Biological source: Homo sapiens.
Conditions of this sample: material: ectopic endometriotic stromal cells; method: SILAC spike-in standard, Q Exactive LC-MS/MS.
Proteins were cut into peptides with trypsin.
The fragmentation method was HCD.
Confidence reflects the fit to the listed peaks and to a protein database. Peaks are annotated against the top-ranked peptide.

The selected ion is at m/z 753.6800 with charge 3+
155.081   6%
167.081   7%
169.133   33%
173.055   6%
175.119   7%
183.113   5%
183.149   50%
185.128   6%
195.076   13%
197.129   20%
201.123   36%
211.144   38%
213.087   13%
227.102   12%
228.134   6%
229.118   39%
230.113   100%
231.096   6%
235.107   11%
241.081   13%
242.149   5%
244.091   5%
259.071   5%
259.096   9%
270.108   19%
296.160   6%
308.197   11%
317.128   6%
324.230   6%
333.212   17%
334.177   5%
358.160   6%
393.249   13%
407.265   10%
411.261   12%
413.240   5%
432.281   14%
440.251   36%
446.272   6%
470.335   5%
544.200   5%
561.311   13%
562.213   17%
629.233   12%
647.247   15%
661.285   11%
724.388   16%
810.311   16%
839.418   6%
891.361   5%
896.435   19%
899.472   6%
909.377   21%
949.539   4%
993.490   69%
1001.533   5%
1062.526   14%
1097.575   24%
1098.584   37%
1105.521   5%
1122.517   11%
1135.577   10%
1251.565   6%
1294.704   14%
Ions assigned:
- 173.055: b2
- 228.134: int GVA
- 270.108: int PGD
- 317.128: int C[+57.0215]GV
- 333.212: y3
- 334.177: int VAY
- 432.281: y4
- 562.213: int PGDYE
- 629.233: b7-H2O
- 647.247: b7
- 661.285: int PGDYEV
- 724.388: y6
- 810.311: b8
- 839.418: y7
- 891.361: b9-H2O
- 896.435: y8
- 909.377: b9
- 993.490: y9
- 1105.521: y10-NH3
- 1122.517: y10
Top hit: DGSC[+57.0215]GVAYVVQEPGDYEVSVK isolated at M+1 85%
PTMs: carbamidomethylation on C4
Molecular formula: C97H148N24O36S
Calculated monoisotopic mass: 2257.0209 Da
Bond coverage: 11 of 20
Source protein: Filamin-A (FLNA, P21333)